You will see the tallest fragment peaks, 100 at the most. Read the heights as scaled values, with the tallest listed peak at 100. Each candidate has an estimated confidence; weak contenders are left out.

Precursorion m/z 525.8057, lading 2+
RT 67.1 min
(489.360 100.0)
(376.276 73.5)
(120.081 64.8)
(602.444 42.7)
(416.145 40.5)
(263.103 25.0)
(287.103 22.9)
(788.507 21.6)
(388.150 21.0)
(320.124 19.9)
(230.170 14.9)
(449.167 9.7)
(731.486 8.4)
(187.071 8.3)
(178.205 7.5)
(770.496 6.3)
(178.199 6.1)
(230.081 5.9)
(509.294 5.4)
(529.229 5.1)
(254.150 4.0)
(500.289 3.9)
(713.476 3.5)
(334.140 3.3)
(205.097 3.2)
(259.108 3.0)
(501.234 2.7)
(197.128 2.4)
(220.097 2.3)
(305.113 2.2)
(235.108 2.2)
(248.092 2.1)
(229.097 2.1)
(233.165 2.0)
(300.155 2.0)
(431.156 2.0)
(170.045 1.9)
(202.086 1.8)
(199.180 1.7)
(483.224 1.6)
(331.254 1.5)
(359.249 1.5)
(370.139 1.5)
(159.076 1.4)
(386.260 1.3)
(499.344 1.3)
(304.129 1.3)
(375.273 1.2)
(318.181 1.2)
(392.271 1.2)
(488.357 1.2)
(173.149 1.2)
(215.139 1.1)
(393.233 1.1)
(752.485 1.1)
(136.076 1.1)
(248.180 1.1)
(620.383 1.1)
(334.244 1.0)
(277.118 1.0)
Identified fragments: y_2 (489.360) | y_1 (376.276) | Imm-F (120.081) | y_3 (602.444) | DF internal (263.103) | GDF internal (320.124) | cleaved tag (230.170) | b_4 (449.167) | b_2 (187.071) | DF-CO internal (235.108) | b_4-H2O (431.156) | y_1-NH3 (359.249) | a_2 (159.076)
Plausible peptides:
* [Acetyl]-SGDFLIK[TMT6plex] (prob. 45%)
* [Acetyl]-SGDFILK[TMT6plex] (prob. 45%)
These differ only by I and L, which have the same mass.
Neutral mass: 1049.597 Da

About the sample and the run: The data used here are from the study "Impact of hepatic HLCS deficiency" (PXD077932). The sample is from Mus musculus. Sample details: run type: fraction series; material: liver; genotype: Hlcs floxed; time: 24 h fasted; tmt mix: eGFP-injected control and iCre-injected Hlcs liver knockout; fraction: 13. Proteins were digested with trypsin. Acquisition details: instrument Orbitrap Fusion Lumos, fragmentation HCD.